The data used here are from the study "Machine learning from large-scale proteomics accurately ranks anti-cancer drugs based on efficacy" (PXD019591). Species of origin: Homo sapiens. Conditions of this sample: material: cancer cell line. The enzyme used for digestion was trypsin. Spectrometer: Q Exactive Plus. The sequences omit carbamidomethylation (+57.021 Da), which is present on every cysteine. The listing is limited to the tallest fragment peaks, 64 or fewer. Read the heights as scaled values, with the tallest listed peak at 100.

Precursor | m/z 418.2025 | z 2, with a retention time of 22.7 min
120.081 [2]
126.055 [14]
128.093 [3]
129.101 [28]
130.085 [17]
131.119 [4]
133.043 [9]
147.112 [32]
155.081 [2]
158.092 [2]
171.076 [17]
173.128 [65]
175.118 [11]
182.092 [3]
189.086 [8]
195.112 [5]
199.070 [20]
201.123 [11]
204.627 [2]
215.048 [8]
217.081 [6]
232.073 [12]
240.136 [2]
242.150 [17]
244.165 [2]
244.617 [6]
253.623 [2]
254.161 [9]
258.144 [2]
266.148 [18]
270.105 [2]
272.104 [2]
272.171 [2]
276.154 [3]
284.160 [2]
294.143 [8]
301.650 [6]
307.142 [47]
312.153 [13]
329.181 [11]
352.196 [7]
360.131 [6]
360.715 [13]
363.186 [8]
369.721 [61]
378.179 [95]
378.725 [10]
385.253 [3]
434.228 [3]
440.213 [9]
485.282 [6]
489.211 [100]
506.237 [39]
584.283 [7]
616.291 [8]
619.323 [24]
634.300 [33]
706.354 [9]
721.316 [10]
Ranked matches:
1. ESLQACK, probability 0.75
2. ESIQACK, probability 0.20
Leucine and isoleucine cannot be told apart here.
Neutral mass: 834.390 Da
Peak labels, assuming the first:
y1: 147.112
y2: 307.142
y3: 378.179
y4: 506.237
y4^2+: 253.623
y5: 619.323
y6: 706.354
b2: 217.081
y1-H2O: 129.101
y1-NH3: 130.085
y4-NH3: 489.211
y5-NH3^2+: 301.650
b2-H2O: 199.070
b3-H2O: 312.153
b4-H2O: 440.213
a2: 189.086
internal SL-CO: 173.128
internal SL: 201.123
internal AC: 232.073
internal LQ: 242.150
internal SLQ: 329.181
internal QAC: 360.131
imm. C(cam): 133.043